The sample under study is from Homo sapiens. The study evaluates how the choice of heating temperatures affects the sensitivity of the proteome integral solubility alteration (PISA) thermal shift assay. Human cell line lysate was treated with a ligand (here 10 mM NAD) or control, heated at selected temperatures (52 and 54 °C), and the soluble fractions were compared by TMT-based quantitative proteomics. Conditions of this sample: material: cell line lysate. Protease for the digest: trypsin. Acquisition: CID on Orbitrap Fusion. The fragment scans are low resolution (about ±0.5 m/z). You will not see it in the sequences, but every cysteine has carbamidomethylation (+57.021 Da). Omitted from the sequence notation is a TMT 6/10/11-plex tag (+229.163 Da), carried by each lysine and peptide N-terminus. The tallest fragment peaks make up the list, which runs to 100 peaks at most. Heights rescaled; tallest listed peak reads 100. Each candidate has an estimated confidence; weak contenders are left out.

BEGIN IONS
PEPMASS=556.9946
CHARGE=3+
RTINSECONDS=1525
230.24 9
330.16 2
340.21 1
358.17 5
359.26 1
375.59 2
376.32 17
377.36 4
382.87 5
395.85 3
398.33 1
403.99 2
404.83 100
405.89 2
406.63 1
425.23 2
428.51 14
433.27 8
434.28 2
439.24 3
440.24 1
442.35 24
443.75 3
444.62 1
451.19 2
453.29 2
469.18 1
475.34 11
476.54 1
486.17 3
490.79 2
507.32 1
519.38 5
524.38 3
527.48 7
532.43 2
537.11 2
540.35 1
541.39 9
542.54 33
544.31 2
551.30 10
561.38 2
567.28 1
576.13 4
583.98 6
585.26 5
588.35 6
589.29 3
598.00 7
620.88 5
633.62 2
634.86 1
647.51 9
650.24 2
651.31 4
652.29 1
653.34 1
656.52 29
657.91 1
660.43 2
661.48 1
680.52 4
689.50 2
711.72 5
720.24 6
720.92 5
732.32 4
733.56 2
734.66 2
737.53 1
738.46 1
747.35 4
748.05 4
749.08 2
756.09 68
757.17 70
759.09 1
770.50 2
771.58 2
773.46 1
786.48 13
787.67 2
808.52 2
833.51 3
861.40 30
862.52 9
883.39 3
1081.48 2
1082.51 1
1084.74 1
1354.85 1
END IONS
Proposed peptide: QAGVFEPTIVK + a sodium ion in place of a proton (+21.982 Da) (site open)
Confidence: probable
Protein match: T-complex protein 1 subunit alpha (TCP1, P17987) | Protein's organism: Homo sapiens | Neutral mass: 1667.962 Da
Annotation:
- 376.32: y1+
- 475.34: y2+
- 588.35: y3+
- 786.48: y5+
- 542.54: y7++
- 620.88: y9++
- 656.52: y10++
- 358.17: b1+
- 486.17: b3+
- 585.26: b4+
- 732.32: b5+
- 883.39: b6+
- 442.35: b6++
- 490.79: b7++
- 541.39: b8++
- 598.00: b9++
- 433.27: b6-H2O++
- 532.43: b8-H2O++
- 330.16: a1+
- 647.51: b10++ or y10-H2O++
- 551.30: parent-H2O+++
- 359.26: b1+ M+1
- 377.36: y1+ M+1
- 589.29: y3+ M+1
- 787.67: y5+ M+1